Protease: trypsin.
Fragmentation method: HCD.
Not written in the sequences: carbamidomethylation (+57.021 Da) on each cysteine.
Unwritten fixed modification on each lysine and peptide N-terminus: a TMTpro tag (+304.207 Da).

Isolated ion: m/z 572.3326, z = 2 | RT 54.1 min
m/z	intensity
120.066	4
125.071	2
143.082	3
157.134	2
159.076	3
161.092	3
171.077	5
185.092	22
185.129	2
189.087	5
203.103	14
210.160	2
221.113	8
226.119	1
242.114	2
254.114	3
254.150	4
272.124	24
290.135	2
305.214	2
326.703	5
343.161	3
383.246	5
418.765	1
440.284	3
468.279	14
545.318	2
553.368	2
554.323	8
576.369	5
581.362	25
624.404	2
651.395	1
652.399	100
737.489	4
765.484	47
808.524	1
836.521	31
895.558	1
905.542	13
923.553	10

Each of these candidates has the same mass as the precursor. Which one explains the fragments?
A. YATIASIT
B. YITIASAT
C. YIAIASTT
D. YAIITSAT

C, sequence YIAIASTT. Matches among the b and y ions: 2 for A, 3 for B, 8 for C and 4 for D.

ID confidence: 99%
Fragment matches: 120.066 [y1 +T], 221.113 [y2 +T], 468.279 [b1 +Y], 581.362 [b2 +I], 652.399 [b3 +A], 765.484 [b4 +I], 836.521 [b5 +A], 923.553 [b6 +S], 203.103 [y2-18], 290.135 [y3-18], 905.542 [b6-18], 440.284 [a1], 553.368 [a2], 624.404 [a3], 737.489 [a4], 808.524 [a5], 895.558 [a6], 157.134 [internal IA-28], 159.076 [internal AS], 161.092 [internal ST-28], 171.077 [internal ST-18], 185.129 [internal IA], 189.087 [internal ST], 305.214 [intact tag]